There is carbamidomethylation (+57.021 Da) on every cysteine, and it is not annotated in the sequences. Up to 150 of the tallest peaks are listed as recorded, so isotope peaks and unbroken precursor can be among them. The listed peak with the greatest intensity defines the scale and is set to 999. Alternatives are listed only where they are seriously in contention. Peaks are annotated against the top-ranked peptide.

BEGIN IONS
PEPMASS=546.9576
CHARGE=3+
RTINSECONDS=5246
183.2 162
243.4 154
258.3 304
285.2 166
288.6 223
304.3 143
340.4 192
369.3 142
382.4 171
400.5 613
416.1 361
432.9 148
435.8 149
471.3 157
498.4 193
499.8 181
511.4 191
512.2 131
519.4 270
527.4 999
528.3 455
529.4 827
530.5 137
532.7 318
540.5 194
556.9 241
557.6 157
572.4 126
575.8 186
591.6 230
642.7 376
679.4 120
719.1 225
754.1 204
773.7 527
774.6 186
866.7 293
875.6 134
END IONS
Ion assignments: 369.3: b7^2+, 382.4: y4-18, 400.5: y4, 527.4: b5, 528.3: b5 isotope, 556.9: y10^2+, 642.7: y6, 719.1: y13^2+, 773.7: y7, 774.6: y7 isotope, 866.7: b8
Suggested sequence: MAPNIPLEMELPGVK (90%)
Mods: none | Precursor error: -0.7 ppm | From protein: PDZ and LIM domain protein 3 (Pdlim3, A0A1B0GSX6) | Position in protein: 170-184 | Protein's organism: Mus musculus | Precursor neutral mass: 1637.851 Da | Order taken from the database: M1-A2, P3-I5, P6-L7, E10-L11, P12-K15

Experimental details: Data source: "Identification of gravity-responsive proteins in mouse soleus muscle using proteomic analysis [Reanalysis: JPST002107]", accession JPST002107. Biological source: Mus musculus. The peptides result from digestion with trypsin. Note that the data were acquired on LTQ Orbitrap Elite with CID fragmentation. Fragment tolerance: 0.5 m/z.